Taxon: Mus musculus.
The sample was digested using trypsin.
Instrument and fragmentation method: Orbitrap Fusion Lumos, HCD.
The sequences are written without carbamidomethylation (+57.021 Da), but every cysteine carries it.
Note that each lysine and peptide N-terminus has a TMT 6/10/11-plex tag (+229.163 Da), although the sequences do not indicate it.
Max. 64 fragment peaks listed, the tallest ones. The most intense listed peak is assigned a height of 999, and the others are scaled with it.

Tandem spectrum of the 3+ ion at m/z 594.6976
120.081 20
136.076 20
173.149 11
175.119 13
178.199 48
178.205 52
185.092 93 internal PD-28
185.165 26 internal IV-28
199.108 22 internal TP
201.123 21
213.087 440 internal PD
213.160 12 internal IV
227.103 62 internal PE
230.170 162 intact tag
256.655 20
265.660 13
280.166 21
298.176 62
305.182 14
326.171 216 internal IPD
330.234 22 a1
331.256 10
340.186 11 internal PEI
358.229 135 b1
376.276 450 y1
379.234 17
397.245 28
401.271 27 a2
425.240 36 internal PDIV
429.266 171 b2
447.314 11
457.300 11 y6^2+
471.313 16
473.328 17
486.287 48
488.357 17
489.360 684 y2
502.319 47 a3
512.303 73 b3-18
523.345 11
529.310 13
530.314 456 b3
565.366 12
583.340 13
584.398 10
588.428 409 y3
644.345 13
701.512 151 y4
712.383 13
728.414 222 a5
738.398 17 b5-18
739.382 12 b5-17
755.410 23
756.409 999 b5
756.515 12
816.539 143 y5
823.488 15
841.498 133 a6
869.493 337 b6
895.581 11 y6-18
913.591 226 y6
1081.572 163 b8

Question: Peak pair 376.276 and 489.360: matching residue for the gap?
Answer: The spacing comes out at 113.084. That corresponds to leucine or isoleucine (L/I), residue mass 113.084.

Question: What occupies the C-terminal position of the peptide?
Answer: That is lysine (K).

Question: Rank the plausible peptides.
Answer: QATPEIPDIVLK (99%)

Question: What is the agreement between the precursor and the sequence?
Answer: m/z calculated: 594.6974. Resulting error: +0.3 ppm.